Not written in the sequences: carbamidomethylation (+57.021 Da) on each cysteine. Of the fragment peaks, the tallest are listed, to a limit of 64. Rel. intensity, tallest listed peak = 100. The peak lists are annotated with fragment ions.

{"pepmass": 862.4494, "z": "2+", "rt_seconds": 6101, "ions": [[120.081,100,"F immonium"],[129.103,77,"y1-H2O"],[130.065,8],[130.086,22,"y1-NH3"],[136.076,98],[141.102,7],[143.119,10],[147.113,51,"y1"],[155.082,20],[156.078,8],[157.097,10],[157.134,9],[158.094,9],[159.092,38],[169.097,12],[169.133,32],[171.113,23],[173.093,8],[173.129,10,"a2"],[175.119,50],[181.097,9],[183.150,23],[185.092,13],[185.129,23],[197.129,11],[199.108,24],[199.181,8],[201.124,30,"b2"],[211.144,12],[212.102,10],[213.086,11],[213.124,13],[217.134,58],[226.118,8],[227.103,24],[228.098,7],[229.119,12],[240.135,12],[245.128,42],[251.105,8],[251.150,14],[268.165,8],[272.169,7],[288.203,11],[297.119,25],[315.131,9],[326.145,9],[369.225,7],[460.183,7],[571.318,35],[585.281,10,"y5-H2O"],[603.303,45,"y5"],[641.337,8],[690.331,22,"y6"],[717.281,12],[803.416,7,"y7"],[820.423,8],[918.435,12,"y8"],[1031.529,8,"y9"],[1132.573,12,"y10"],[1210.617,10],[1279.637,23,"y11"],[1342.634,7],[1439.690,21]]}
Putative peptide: LSPFFTLDLSPTEEK
Confidence in the match: 99%
Next best: -
Modified residues: none; Chemical formula: C80H122N16O26; Calculated monoisotopic mass: 1722.8716 Da; Explained intensity: 33%; Taxon: Felis catus; Observed mass: 1722.884 Da; Residues the ladder does not order: L1-S2, P3-F4, P11-E14

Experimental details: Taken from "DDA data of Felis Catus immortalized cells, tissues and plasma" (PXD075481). organism=Felis catus. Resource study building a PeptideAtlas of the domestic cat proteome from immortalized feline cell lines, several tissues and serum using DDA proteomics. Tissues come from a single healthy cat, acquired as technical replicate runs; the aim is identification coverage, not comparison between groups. Sample details: material: brain tissue; health: healthy. The protein sample was treated with trypsin for digestion. Recorded with HCD fragmentation (instrument: Q Exactive HF).